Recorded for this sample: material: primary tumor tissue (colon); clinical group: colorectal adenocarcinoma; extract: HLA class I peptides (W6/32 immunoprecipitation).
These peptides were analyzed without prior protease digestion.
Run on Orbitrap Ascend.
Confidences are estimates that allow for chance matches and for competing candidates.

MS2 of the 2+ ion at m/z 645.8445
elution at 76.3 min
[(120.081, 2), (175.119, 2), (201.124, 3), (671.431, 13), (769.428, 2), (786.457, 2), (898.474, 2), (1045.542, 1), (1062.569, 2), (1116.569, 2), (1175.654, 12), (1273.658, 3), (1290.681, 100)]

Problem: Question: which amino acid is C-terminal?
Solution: Arginine [R].

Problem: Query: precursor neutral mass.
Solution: 1289.674 Da, from (m/z − 1.00728) × 2.

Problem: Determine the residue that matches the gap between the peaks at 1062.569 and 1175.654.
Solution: The gap amounts to 113.085; the matching residue is leucine or isoleucine (L/I) at residue mass 113.084.

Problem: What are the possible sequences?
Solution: DLFEDGGIIRR, probability 99%

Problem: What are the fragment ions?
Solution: 120.081 [Imm-F]; 175.119 [y1]; 201.124 [a2]; 671.431 [y6]; 769.428 [y7-NH3]; 786.457 [y7]; 898.474 [y8-NH3]; 1045.542 [y9-NH3]; 1062.569 [y9]; 1116.569 [b10]; 1175.654 [y10]; 1290.681 [precursor]

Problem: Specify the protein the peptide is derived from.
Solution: Peptidyl-prolyl cis-trans isomerase FKBP5 (FKBP5, Q13451), residues 141 to 151.